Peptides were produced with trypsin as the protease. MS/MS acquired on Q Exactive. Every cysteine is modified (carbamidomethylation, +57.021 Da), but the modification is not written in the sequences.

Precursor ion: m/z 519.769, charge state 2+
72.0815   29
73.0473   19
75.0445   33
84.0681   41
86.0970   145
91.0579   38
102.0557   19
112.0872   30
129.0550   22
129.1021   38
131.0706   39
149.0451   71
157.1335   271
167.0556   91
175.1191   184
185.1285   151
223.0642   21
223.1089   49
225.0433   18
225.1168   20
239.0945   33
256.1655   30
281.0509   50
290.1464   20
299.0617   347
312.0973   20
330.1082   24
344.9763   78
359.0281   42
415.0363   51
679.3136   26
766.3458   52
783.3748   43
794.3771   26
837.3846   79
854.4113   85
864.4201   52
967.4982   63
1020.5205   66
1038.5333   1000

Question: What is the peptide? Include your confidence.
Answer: {"ALASSYRDR": "99%"}

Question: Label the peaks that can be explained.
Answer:
imm. L/I	86.0970
imm. R-17	112.0872
a2	157.1335
y1	175.1191
b2	185.1285
b3	256.1655
y2	290.1464
y5-17	679.3136
y6-17	766.3458
y6	783.3748
y7-17	837.3846
y7	854.4113
b8	864.4201
y8	967.4982
parent	1038.5333

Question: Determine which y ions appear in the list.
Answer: y1, y2, y6, y7 and y8.